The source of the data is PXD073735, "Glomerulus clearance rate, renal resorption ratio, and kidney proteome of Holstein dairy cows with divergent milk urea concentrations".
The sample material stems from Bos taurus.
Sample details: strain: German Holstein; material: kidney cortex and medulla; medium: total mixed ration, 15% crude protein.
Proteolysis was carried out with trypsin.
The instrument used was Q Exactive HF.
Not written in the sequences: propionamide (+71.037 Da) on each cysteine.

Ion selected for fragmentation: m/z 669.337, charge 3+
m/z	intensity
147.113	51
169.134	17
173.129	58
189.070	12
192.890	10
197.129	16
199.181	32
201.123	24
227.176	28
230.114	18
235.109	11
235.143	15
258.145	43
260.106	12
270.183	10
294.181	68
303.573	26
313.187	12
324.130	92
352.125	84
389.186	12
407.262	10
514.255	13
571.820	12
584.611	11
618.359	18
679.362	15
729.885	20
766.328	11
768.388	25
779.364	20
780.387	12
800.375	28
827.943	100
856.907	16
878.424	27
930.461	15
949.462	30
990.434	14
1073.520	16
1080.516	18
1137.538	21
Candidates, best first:
  [Formyl]-EGHPVTSEPSRPEPAIFK, probability 35%
Neutral mass: 2004.989 Da
Peak annotations:
y1	147.113
int PV-28	169.134
int VT-28	173.129
int PV	197.129
int VT	201.123
y2	294.181
a3	324.130
b3	352.125
y3	407.262
int PVTSE	514.255
y12(2+)	679.362
y13(2+)	729.885
b15(2+)	800.375
y15(2+)	827.943
b16(2+)	856.907
b17(2+)	930.461